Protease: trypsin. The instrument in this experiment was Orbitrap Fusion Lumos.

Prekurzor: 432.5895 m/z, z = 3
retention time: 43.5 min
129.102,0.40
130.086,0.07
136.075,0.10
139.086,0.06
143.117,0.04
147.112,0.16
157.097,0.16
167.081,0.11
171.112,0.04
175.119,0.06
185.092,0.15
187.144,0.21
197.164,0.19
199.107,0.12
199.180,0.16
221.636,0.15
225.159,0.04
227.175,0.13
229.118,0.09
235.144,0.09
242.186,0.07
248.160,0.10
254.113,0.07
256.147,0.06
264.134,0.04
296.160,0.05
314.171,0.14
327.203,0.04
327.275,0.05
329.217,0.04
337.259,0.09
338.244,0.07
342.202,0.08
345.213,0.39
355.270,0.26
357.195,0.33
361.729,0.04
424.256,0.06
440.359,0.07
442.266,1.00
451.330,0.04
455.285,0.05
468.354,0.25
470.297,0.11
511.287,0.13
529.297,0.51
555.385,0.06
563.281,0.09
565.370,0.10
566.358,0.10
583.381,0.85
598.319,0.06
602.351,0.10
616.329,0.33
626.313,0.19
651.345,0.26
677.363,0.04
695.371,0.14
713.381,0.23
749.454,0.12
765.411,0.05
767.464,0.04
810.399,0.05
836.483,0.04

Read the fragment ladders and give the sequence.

The precursor is at m/z 432.5895, its charge is 3+, and its neutral mass is 1294.747 Da.

Start at 19.018 (water plus a proton) and follow the y series from the C-terminus:
y1 147.112: +128.094 = K
y2 248.160: +101.048 = T
y3 345.213: +97.053 = P
y4 442.266: +97.053 = P
y5 529.297: +87.031 = S
y6 616.329: +87.032 = S
y7 713.381: +97.052 = P
The whole peptide (MH+) lies 582.37 above the last y ion, matching residues left unassigned

b ladder (N-terminus first), start = proton (1.007):
b2 242.186: +241.179 = a gap (could be K + L/I, in either order)
b3 355.270: +113.084 = L/I
b4 468.354: +113.084 = L/I
b5 583.381: +115.027 = D
b7 767.464: +184.083 = a gap (could be P + S, in either order)

Result: (241.179 Da)LLDPSSPPTK, incomplete where a mass is shown. Leu and Ile weigh the same, so both are written L.

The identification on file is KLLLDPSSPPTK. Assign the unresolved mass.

241.179: KL, 241.179 by calculation
Peptide mass: 1294.750 Da (calculated).

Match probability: 0.99
Marked peaks: 147.112 -> y1, 248.160 -> y2, 345.213 -> y3, 442.266 -> y4, 221.636 -> y4 2+, 529.297 -> y5, 616.329 -> y6, 713.381 -> y7, 357.195 -> y7 2+, 242.186 -> b2, 355.270 -> b3, 468.354 -> b4, 583.381 -> b5, 767.464 -> b7, 129.102 -> y1-H2O, 130.086 -> y1-NH3, 327.203 -> y3-H2O, 424.256 -> y4-H2O, 511.287 -> y5-H2O, 256.147 -> y5-H2O 2+, 598.319 -> y6-H2O, 695.371 -> y7-H2O, 810.399 -> y8-H2O, 225.159 -> b2-NH3, 337.259 -> b3-H2O, 338.244 -> b3-NH3, 451.330 -> b4-NH3, 565.370 -> b5-H2O, 566.358 -> b5-NH3, 749.454 -> b7-H2O, 836.483 -> b8-H2O, 327.275 -> a3, 440.359 -> a4, 555.385 -> a5, 157.097 -> int. PS-CO, 167.081 -> int. PS-H2O, 171.112 -> int. PT-CO, 185.092 -> int. PS, 199.107 -> int. PT, 199.180 -> int. LL-CO, 227.175 -> int. LL, 229.118 -> int. LD, 296.160 -> int. PPT, 342.202 -> int. LLD, 455.285 -> int. LLLD